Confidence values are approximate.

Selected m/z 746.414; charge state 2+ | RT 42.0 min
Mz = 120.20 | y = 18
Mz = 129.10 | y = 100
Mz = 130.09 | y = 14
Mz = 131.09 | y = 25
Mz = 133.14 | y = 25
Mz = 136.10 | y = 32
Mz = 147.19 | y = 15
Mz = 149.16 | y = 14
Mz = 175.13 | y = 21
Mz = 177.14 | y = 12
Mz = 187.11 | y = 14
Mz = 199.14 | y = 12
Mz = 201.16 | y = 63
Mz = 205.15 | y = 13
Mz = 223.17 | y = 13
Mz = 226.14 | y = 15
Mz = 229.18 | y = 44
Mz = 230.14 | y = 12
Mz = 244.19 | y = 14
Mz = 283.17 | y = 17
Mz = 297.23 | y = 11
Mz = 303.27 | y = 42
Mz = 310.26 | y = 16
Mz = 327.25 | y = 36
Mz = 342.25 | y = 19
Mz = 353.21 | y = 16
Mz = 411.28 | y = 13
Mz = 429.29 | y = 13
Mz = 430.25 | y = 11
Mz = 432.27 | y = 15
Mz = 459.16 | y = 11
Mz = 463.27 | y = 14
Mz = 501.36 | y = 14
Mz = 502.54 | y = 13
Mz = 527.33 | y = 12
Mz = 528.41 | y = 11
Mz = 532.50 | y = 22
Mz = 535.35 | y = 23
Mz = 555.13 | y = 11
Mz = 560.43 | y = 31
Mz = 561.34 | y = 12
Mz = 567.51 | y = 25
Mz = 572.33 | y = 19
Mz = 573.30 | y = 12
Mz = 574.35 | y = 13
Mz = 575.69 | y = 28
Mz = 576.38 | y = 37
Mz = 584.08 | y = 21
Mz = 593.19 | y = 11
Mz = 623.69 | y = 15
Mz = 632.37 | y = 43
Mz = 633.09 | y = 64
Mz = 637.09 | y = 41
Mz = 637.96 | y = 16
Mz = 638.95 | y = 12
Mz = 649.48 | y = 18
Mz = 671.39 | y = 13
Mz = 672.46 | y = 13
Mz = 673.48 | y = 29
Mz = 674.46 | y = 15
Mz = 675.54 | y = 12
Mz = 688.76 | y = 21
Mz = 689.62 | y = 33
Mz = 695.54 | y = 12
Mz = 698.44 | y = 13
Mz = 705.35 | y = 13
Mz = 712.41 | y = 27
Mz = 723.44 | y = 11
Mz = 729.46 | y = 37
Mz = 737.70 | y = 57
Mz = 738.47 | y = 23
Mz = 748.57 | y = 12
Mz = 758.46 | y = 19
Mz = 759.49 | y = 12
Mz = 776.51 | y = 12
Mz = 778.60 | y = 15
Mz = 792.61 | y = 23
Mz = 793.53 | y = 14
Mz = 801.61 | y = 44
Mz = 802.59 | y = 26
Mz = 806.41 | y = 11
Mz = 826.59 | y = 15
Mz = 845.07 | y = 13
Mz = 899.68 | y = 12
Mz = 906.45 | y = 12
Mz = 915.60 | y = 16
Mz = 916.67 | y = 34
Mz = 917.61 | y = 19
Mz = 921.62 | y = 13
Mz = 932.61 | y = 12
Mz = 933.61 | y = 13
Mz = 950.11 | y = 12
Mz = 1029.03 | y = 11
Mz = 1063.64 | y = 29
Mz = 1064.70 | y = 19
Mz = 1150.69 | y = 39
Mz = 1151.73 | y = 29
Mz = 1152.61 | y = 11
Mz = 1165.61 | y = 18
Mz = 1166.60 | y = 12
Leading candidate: DILSFDKIKEQR (prob. 99%)
Share of listed intensity explained: 36% | Backbone bonds with an ion: 10 of 11 | Observed mass: 1490.813 Da | Order taken from the database: D1-I2
Peak identities: 120.20 (immonium F) | 175.13 (y1) | 201.16 (a2) | 229.18 (b2) | 303.27 (y2) | 342.25 (b3) | 411.28 (b4-H2O) | 429.29 (b4) | 432.27 (y3) | 532.50 (y8 2+) | 560.43 (y4) | 561.34 (y4 M+1) | 576.38 (b5) | 632.37 (y10 2+) | 673.48 (y5) | 674.46 (y5 M+1) | 737.70 (prec-H2O 2+) | 801.61 (y6) | 802.59 (y6 M+1) | 915.60 (b8-NH3) | 916.67 (y7) | 917.61 (y7 M+1) | 932.61 (b8) | 1063.64 (y8) | 1064.70 (y8 M+1) | 1150.69 (y9) | 1151.73 (y9 M+1)

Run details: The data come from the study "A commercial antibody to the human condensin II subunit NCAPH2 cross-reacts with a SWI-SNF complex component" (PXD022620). Taxonomy: Homo sapiens. Sample details: extract: on-bead tryptic digest of immunoprecipitate; method: Orbitrap Fusion. Protein cleavage by trypsin. Tandem mass spectra were obtained by HCD. The fragment scans are low resolution (about ±0.5 m/z).